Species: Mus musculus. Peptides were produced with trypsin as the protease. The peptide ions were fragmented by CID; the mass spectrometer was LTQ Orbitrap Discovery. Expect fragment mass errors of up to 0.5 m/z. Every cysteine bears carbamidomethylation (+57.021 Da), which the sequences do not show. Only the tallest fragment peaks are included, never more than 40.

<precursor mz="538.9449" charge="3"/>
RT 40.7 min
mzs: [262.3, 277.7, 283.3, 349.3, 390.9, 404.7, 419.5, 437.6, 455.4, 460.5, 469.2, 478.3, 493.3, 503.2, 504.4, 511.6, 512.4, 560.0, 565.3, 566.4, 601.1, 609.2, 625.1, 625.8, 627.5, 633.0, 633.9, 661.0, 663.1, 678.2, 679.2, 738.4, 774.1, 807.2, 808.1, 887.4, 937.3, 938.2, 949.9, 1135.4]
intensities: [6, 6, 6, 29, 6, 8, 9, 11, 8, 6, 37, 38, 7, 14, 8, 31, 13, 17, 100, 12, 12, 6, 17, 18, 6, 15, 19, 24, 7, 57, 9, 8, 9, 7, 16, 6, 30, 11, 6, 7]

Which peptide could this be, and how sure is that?
IERVYFEISESSR
Match confidence: secure, 99%

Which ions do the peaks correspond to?
565.3 → y5+
678.2 → y6+
469.2 → b7++
937.3 → b7+
349.3 → y3+
633.9 → b10++
625.1 → b10-H2O++ or b10-NH3++
808.1 → b6+
566.4 → y5+ 13C
938.2 → b7+ 13C
679.2 → y6+ 13C
404.7 → b6++ or y7++
807.2 → y7+
283.3 → y5++
609.2 → y10++

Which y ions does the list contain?
y3, y5, y6, y7 and y10.

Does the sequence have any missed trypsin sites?
Missed cleavage count: 1; located after R3.

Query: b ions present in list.
b6, b7 and b10.